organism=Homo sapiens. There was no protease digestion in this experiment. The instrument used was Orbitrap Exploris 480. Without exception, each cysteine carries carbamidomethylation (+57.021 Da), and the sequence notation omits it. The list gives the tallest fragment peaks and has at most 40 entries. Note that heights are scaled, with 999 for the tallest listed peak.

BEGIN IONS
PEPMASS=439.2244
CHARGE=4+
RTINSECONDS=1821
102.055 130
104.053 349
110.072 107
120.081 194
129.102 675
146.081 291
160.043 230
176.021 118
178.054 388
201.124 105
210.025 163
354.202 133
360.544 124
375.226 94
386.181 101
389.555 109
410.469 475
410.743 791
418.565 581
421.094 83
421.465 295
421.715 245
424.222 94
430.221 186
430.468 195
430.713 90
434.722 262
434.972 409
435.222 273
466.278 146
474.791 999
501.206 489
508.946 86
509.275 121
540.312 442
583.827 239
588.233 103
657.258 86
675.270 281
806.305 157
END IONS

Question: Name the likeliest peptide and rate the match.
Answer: DNRDSSMKLSFRARA
How sure: 0.99
Could also be: none in contention

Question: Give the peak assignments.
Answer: 474.791 = y8++; 410.743 = y7++; 418.565 = y11+++; 501.206 = b4; 410.469 = y14++++; 540.312 = y9++; 434.972 = precursor-NH3++++; 104.053 = Imm-M; 675.270 = b6; 435.222 = precursor-NH3++++ iso1; 434.722 = precursor-H2O++++; 583.827 = y10++; 120.081 = Imm-F; 806.305 = b7; 466.278 = y8-NH3++; 354.202 = y6++; 360.544 = y9+++; 389.555 = y10+++; 201.124 = internal LS; 588.233 = b5; 386.181 = b3; 508.946 = y13+++; 657.258 = b6-H2O